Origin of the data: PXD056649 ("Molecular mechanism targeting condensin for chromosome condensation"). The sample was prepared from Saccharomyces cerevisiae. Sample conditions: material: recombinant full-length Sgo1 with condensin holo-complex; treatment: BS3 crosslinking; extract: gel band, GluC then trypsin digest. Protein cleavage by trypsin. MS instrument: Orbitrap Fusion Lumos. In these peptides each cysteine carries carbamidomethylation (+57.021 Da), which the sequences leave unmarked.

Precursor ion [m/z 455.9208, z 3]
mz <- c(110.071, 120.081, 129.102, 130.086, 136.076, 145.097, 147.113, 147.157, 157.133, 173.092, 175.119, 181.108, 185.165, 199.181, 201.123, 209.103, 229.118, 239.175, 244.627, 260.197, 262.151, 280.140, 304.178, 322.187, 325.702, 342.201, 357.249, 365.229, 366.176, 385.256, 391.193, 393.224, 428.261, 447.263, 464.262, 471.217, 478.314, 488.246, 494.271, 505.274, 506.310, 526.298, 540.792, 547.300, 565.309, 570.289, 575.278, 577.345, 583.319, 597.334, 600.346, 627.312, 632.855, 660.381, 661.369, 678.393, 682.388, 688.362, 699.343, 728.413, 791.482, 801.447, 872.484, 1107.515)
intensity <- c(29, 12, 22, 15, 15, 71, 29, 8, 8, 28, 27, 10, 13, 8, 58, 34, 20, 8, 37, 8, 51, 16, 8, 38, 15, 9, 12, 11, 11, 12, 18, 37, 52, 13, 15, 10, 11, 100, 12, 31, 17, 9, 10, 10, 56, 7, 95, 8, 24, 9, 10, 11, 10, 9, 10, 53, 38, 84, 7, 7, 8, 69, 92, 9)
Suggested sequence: TAIAHAIISPESR (99%)
Formula: C59H100N18O19
Calculated monoisotopic mass: 1364.7412 Da
Share of listed intensity explained: 70%
Backbone bonds with an ion: 12 of 12
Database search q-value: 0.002
Species: Saccharomyces cerevisiae
Observed mass: 1364.741 Da
Peptide ends: one end was not made by the enzyme
Order not fixed by the main ion series: none
Assignments: 488.25 y4, 575.28 y5, 872.48 y8, 688.36 y6, 145.10 a2, 801.45 y7, 201.12 int IS, 565.31 b6, 678.39 b7, 262.15 y2, 322.19 int IAH, 393.22 int AIAH, 244.63 y4²⁺, 209.10 int AH, 505.27 y9²⁺, 110.07 immonium H, 173.09 b2, 175.12 y1, 391.19 y3, 280.14 int AHA, 494.27 b5, 471.22 y4-NH3, 181.11 int AH-CO, 632.86 y12²⁺, 540.79 y10²⁺, 547.30 b6-H2O, 597.33 y11²⁺, 660.38 b7-H2O, 791.48 b8